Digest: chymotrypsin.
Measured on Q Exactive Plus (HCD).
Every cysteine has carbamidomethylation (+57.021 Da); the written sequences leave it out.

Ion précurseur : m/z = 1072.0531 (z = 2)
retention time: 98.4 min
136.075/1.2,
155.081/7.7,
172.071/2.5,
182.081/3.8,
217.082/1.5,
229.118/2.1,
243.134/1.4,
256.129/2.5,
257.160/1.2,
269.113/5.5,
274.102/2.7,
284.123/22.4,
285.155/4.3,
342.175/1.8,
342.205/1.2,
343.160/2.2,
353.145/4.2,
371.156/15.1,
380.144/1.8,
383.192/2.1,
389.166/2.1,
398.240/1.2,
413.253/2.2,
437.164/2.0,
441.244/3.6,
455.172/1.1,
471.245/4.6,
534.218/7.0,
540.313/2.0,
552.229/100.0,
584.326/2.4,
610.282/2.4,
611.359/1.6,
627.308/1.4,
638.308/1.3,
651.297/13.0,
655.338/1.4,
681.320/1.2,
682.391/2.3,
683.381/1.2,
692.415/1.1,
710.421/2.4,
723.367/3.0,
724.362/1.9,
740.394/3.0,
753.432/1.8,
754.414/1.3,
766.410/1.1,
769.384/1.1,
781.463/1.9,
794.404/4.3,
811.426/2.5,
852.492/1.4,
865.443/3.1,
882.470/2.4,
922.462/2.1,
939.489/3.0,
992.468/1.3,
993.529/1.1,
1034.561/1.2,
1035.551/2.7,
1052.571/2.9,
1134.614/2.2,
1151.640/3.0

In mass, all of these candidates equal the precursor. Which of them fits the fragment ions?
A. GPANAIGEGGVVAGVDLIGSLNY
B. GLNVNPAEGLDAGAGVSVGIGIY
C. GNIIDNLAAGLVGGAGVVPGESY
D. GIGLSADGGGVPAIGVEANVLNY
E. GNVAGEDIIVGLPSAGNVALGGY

Option C, GNIIDNLAAGLVGGAGVVPGESY.

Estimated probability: 98%
Assignments: Imm-Y 136.075 | int PG 155.081 | b2 172.071 | y1 182.081 | int ES 217.082 | int ID 229.118 | a3 257.160 | y2 269.113 | int GES 274.102 | int PGE 284.123 | b3 285.155 | int IDN 343.160 | int PGES 371.156 | y3-H2O 380.144 | int VPGE 383.192 | b4 398.240 | y4-H2O 437.164 | y4 455.172 | y5-H2O 534.218 | y5 552.229 | b6-NH3 610.282 | b6 627.308 | y6 651.297 | b7-NH3 723.367 | b7 740.394 | b8-NH3 794.404 | b8 811.426 | b9-NH3 865.443 | b9 882.470 | b10-NH3 922.462 | b10 939.489 | y11 992.468 | b11-H2O 1034.561 | b11-NH3 1035.551 | b11 1052.571 | b12-NH3 1134.614 | b12 1151.640